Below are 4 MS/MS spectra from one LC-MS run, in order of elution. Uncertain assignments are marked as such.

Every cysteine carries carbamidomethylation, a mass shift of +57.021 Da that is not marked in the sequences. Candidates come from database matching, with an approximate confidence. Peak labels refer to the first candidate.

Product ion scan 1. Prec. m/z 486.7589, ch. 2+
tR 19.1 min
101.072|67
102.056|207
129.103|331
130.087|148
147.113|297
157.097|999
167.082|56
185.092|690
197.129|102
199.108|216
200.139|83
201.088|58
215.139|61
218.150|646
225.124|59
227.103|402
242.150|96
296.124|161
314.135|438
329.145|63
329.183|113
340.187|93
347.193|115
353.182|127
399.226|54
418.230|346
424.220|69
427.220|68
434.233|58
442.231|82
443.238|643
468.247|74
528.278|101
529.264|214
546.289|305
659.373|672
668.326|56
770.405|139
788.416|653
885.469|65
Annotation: 434.23: y4, 227.10: b2 +EP, 340.19: b3 +I, 468.25: b4 +Q, 102.06: a1, 199.11: a2, 101.07: immonium Q
Rank 1: EPIQASTAR - 40%; alternatively SSPRPTAEK - 5%
More than one sequence is compatible with the scan.
Probably co-isolated: SPELQAEAK (2+), giving 147.11: y1, 185.09: b2, 218.15: y2, 314.14: b3, 347.19: y3, 418.23: y4, 427.22: b4, 546.29: y5, 659.37: y6, 788.42: y7, 885.47: y8

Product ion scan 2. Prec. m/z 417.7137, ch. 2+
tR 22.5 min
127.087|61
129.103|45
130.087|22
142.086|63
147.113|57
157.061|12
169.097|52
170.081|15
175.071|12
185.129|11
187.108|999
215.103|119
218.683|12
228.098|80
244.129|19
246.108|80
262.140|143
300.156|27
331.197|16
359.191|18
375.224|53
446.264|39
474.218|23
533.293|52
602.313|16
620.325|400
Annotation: no assignments
Rank 1: unidentified

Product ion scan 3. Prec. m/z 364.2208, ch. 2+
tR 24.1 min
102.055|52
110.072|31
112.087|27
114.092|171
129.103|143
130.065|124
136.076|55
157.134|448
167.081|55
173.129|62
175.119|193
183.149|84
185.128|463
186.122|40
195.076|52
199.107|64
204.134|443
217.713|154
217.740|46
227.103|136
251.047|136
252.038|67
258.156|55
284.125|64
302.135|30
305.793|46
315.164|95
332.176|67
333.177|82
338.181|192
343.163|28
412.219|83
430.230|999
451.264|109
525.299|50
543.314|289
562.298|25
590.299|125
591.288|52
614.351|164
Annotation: 204.13: y2 +GK, 333.18: y3 +E, 430.23: y4 +P, 543.31: y5 +I, 614.35: y6 +A, 185.13: b2 +LA, 129.10: y1-H2O, 186.12: y2-H2O, 315.16: y3-H2O, 412.22: y4-H2O, 525.30: y5-H2O, 157.13: a2, 199.11: int PE-CO, 227.10: int PE, 284.13: int PEG, 102.06: immonium E
Rank 1: LAIPEGK - 95%

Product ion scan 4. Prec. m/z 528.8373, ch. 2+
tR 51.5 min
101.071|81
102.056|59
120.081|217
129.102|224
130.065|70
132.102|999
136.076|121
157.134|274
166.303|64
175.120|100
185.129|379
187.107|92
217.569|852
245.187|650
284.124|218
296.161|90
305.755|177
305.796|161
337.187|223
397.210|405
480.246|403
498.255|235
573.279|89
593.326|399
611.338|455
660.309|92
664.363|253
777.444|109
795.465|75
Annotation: no assignments
Rank 1: no peptide assigned

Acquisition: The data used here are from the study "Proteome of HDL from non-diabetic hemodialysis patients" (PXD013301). organism=Homo sapiens. Sample details: material: HDL from plasma; clinical group: healthy control (potential kidney donor). Protein digestion was performed with trypsin. Instrument = Q Exactive.